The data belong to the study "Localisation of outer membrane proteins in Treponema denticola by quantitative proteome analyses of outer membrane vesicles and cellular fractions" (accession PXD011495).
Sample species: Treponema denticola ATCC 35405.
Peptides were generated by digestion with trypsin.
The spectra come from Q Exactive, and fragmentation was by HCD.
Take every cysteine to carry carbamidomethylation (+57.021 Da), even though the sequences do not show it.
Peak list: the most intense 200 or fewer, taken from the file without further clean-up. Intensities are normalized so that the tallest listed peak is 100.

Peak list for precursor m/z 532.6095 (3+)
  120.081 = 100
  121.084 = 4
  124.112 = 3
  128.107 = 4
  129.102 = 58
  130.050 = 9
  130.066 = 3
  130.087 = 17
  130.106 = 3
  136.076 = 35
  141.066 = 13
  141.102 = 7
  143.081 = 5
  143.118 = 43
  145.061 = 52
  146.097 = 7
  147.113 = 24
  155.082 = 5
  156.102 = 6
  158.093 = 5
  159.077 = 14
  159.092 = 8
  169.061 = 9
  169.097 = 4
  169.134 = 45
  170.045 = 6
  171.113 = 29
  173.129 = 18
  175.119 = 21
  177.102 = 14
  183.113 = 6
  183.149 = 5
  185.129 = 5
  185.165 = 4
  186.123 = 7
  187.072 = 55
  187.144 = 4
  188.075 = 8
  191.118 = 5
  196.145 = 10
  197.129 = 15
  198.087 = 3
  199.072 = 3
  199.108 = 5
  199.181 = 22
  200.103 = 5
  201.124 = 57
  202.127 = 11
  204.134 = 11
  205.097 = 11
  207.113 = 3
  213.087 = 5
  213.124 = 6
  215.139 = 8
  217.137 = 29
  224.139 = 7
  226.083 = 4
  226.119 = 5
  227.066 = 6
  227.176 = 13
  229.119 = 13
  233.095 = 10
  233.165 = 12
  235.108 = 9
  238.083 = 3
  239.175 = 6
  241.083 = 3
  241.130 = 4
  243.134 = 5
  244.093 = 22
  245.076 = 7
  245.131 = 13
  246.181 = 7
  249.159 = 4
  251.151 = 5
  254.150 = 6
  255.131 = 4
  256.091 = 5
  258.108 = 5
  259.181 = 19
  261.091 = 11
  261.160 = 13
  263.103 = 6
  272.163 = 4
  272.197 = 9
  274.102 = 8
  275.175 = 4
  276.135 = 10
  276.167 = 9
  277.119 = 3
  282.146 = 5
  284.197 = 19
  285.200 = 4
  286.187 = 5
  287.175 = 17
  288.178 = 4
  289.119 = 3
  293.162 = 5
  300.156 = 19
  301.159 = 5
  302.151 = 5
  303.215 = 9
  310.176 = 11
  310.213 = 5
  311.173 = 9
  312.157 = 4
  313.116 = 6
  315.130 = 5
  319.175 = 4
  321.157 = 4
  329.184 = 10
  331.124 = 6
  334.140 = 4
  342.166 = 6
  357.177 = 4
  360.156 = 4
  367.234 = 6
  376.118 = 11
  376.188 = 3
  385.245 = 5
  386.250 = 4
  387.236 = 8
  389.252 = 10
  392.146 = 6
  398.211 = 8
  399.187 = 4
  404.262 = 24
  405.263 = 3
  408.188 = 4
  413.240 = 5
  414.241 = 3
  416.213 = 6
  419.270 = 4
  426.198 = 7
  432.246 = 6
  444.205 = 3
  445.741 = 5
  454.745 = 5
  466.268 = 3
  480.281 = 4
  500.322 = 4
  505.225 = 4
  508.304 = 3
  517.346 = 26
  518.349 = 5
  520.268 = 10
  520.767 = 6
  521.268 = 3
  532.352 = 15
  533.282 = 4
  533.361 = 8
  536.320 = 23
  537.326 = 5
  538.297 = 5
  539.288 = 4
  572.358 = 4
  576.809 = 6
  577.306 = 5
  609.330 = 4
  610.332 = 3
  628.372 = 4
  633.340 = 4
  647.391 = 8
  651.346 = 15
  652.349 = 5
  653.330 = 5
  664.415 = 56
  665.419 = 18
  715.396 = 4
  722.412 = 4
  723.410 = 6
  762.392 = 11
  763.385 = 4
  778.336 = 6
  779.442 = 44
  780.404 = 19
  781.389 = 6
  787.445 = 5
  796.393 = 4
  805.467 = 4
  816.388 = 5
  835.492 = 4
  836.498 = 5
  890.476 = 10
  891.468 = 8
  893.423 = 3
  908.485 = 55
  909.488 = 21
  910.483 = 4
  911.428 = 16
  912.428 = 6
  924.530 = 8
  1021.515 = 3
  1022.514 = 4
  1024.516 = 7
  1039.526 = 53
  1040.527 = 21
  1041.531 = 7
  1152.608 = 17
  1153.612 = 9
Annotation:
ion	m/z
immonium F	120.081
immonium F M+1	121.084
y1-H2O+	129.102
y1-NH3+	130.087
b2+	145.061
y1+	147.113
int. GEG-H2O	226.083
int. GEG	244.093
b3-H2O+	256.091
b3+	274.102
int. EGL-H2O	282.146
int. GLL	284.197
int. GLL M+1	285.200
y2-NH3+	286.187
int. EGL	300.156
int. EGL M+1	301.159
y2+	303.215
b4-H2O+	313.116
b4+	331.124
int. GEGL	357.177
int. MED	376.118
int. DFL	376.188
y3-H2O+	386.250
y3-NH3+	387.236
int. EDF	392.146
y3+	404.262
y3+ M+1	405.263
int. EGLL	413.240
a5+	416.213
b5-H2O+	426.198
b5+	444.205
y7-H2O++	445.741
y7++	454.745
y4-NH3+	500.322
y4+	517.346
y4+ M+1	518.349
y8++	520.268
y8++ M+1	520.767
y8++ M+2	521.268
b6-H2O+	539.288
y9++	576.809
y9++ M+1	577.306
y5-NH3+	647.391
y5+	664.415
y5+ M+1	665.419
y6+	779.442
y7-H2O+	890.476
y7+	908.485
y7+ M+1	909.488
y7+ M+2	910.483
y8-H2O+	1021.515
y8+	1039.526
y8+ M+1	1040.527
y8+ M+2	1041.531
y9+	1152.608
y9+ M+1	1153.612
Putative peptide: SGEGLLMEDFLTRK
Confidence: high
Modified residues: none | Molecular formula: C69H114N18O23S | Theoretical neutral mass: 1594.8025 Da | Mass error: +2.6 ppm | Matched intensity: 41% | Protein: NeuB family protein (TDE_0960, Q73P39) | Position in protein: 366-379 | Taxon: Treponema denticola | Residues whose order the peaks leave open: S1-G2